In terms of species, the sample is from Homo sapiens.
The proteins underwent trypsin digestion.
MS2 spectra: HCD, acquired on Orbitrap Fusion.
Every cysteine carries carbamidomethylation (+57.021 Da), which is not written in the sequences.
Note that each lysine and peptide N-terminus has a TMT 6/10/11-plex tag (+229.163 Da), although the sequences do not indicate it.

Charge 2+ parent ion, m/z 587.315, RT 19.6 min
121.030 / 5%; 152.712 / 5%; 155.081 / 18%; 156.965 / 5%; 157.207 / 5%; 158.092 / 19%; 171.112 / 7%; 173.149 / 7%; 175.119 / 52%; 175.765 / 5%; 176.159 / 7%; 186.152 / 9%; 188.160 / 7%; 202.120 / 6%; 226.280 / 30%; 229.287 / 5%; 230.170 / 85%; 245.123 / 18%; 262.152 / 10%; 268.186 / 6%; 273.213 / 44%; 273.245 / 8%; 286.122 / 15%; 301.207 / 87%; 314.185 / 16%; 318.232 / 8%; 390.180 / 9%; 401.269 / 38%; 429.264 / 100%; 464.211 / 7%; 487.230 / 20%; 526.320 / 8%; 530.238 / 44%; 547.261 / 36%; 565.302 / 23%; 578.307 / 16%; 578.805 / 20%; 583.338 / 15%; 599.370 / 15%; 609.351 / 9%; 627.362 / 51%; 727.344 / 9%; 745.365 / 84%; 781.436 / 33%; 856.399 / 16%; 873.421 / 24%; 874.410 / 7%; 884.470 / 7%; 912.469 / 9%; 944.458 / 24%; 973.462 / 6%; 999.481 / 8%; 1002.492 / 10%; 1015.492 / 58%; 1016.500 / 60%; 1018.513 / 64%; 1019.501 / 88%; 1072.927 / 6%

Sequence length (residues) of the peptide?
Residue count: 9.

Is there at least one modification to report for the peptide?
No, nothing to report.

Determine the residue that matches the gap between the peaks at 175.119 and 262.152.
The spacing of 87.033 matches serine (S), whose residue mass is 87.032.

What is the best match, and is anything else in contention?
#1 AQPTPGMSR [0.99]

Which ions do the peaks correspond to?
* 155.081 = internal PG
* 158.092 = y1-17
* 175.119 = y1
* 230.170 = whole tag
* 245.123 = y2-17
* 262.152 = y2
* 273.213 = a1
* 286.122 = internal PGM
* 301.207 = b1
* 401.269 = a2
* 429.264 = b2
* 526.320 = b3
* 530.238 = y5-17
* 547.261 = y5
* 578.307 = precursor-18^2
* 578.805 = precursor-17^2
* 599.370 = a4
* 609.351 = b4-18
* 627.362 = b4
* 727.344 = y7-18
* 745.365 = y7
* 781.436 = b6
* 856.399 = y8-17
* 873.421 = y8
* 912.469 = b7

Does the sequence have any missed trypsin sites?
None.

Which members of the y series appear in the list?
y1, y2, y5, y7 and y8.

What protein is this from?
Protein AHNAK2 (AHNAK2, Q8IVF2), residues 440 to 448.